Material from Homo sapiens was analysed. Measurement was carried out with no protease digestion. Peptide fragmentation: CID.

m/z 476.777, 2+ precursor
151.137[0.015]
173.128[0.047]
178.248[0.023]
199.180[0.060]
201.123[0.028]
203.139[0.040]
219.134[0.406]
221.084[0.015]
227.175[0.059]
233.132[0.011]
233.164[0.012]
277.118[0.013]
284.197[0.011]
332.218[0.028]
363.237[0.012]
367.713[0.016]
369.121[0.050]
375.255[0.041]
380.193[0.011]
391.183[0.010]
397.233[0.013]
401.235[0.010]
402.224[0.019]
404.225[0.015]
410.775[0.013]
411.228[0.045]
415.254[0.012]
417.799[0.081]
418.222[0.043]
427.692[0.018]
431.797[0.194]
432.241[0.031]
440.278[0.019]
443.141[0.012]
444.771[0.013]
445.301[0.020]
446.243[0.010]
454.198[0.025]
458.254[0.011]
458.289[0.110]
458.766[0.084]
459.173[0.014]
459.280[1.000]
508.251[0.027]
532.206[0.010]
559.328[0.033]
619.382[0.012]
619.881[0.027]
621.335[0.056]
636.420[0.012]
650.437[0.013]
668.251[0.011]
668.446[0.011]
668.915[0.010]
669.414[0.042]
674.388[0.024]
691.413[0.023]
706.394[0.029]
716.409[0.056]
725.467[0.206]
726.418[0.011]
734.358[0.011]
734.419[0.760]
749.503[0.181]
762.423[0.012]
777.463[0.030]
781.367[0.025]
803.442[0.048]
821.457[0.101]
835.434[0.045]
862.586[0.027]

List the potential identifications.
EHLQLISL
How sure: 98%

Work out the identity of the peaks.
734.419 = b6, 219.134 = y2, 821.457 = b7, 716.409 = b6-H2O, 621.335 = b5, 803.442 = b7-H2O, 411.228 = b7²⁺, 669.414 = y6-NH3, 201.123 = y2-H2O, 332.218 = y3, 508.251 = b4, 445.301 = y4, 402.224 = b7-H2O²⁺, 367.713 = b6²⁺, 380.193 = b3
Probably co-isolated: LLGPRLVLA (2+), giving 203.139 = y2, 227.175 = b2, 284.197 = b3, 650.437 = b6, 668.446 = y6, 725.467 = y7, 749.503 = b7, 862.586 = b8